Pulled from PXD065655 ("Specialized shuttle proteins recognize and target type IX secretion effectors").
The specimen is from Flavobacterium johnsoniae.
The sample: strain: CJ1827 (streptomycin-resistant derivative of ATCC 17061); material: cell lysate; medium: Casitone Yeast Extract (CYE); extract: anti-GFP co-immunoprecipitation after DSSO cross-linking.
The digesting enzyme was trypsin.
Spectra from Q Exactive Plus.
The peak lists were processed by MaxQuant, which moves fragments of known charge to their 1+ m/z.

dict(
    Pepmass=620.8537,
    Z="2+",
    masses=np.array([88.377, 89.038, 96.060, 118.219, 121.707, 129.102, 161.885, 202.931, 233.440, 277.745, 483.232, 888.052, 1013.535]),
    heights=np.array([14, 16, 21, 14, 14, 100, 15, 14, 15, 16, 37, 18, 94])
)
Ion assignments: y(9) at 1013.54, y(1)-H2O at 129.10
Putative IDs:
  KVPNKNDALNK [possible]
Precursor neutral mass: 1239.693 Da